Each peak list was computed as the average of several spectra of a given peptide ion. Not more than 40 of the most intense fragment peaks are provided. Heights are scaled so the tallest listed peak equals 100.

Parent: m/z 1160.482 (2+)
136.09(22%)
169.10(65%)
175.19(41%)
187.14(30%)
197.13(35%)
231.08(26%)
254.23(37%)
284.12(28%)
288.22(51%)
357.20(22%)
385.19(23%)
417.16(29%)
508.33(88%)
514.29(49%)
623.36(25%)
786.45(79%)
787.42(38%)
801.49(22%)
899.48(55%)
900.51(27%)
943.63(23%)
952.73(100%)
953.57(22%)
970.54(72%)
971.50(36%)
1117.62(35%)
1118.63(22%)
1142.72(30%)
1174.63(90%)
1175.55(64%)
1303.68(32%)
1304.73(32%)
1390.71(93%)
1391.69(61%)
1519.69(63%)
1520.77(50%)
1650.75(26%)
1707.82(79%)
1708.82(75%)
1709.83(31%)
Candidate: DDGEPVGMESEGFAIYDAMMR [very high, 99%]
Monoisotopic mass: 2318.9494 Da
Explained intensity: 82%
Stretches of unproven order: G3-E4, A18-M20
Peak assignments: immonium Y at 136.09; y1 at 175.19; b2 at 231.08; b3 or y2-H2O at 288.22; b4 at 417.16; y4 at 508.33; b5 at 514.29; y5 at 623.36; y6 at 786.45; y6 isotope at 787.42; b8 at 801.49; y7 at 899.48; y7 isotope at 900.51; y17-H2O++ at 943.63; y17++ at 952.73; y8 at 970.54; y8 isotope at 971.50; y9 at 1117.62; y9 isotope at 1118.63; y10 at 1174.63; y10 isotope at 1175.55; y11 at 1303.68; y11 isotope at 1304.73; y12 at 1390.71; y12 isotope at 1391.69; y13 at 1519.69; y13 isotope at 1520.77; y14 at 1650.75; y15 at 1707.82; y15 isotope at 1708.82

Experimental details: The sample material stems from Zea mays. MS2 fragmentation method: HCD. Low-resolution MS/MS; allow 0.5 m/z on fragment masses.